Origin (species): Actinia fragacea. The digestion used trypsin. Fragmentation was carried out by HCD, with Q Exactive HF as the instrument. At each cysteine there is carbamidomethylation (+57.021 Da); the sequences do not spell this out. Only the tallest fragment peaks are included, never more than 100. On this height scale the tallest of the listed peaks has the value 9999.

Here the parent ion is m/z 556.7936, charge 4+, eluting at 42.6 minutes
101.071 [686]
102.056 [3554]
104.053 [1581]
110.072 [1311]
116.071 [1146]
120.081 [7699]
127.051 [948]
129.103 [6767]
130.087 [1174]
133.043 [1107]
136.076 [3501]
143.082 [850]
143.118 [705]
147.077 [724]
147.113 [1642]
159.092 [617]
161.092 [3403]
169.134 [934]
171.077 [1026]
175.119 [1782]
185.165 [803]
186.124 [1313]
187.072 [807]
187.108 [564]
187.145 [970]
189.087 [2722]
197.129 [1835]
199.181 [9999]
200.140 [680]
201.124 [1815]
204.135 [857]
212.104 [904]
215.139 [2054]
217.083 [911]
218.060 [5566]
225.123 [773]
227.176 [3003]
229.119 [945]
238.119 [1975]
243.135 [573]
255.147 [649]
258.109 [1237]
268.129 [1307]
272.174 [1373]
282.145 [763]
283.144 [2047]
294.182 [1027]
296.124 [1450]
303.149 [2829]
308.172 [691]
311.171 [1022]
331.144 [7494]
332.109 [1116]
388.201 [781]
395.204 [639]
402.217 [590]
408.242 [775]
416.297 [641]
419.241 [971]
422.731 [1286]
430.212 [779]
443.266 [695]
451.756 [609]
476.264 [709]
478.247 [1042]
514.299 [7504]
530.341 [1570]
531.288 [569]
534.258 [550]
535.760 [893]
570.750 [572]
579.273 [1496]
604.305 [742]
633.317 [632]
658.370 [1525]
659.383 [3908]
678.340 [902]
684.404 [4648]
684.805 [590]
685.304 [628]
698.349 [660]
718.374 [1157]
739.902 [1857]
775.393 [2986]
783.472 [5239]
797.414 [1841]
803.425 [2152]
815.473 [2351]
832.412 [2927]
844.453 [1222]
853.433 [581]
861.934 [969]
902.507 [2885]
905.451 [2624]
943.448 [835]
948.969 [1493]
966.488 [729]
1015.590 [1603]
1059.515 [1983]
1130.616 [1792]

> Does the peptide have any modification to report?
Negative.

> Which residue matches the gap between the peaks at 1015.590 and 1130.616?
That is a gap of 115.026, so it matches aspartate (D) (residue mass 115.027).

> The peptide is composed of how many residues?
Residue count: 20.

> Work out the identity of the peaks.
102.056: imm(E), 129.103: y1-H2O, 130.087: y1-NH3, 136.076: imm(Y), 147.113: y1, 199.181: a2, 200.140: y3-NH3++, 227.176: b2, 332.109: int. SED, 408.242: y7++, 416.297: y3, 451.756: y8++, 530.341: y4, 658.370: y12++, 659.383: y5, 739.902: y13++, 797.414: y14++, 815.473: y7, 861.934: y15++, 902.507: y8, 905.451: y16++, 948.969: y17++, 1015.590: y9, 1130.616: y10

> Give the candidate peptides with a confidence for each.
LLTSSEDYGKDLSGVENLRK (0.99)